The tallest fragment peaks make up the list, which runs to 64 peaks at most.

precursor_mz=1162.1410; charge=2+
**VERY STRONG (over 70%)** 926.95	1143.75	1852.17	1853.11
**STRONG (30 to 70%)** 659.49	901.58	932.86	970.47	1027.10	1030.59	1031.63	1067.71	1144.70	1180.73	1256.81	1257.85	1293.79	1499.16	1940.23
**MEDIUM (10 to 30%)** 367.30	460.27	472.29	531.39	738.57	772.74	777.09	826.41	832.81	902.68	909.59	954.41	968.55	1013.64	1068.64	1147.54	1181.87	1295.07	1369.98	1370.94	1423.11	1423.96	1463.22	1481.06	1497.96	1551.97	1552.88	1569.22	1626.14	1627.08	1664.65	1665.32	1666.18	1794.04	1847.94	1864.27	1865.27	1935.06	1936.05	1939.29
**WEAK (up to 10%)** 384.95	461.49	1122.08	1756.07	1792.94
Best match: (+57.02)-ITLSPEGAQLLLEEIQAALKE [65%]; or something unlisted [35%]
Observed mass: 2322.267 Da
Assignments:
367.30 → b3-18
460.27 → y4
472.29 → b4
531.39 → y5
659.49 → y6
772.74 → y7
826.41 → b8
901.58 → y8
902.68 → y8 M+1
926.95 → y17^2
970.47 → y18^2
1013.64 → y9-17
1030.59 → y9
1031.63 → y9 M+1
1067.71 → b10
1068.64 → b10 M+1
1143.75 → y10
1144.70 → y10 M+1
1180.73 → b11
1181.87 → b11 M+1
1256.81 → y11
1293.79 → b12
1369.98 → y12
1497.96 → y13
1551.97 → b14 or y14-17
1626.14 → y15
1627.08 → y15 M+1
1792.94 → b16
1852.17 → y17
1853.11 → y17 M+1
1935.06 → b18
1936.05 → b18 M+1

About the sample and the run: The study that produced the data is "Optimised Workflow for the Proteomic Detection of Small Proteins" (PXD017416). The sample was taken from Bacillus subtilis subsp. subtilis str. 168. Recorded for this sample: strain: 168 trp+; material: cells; extract: Lys-C digest; method: LTQ Orbitrap Elite, CID. Fragmentation by CID. MS2 resolution: low (0.5 m/z tolerance).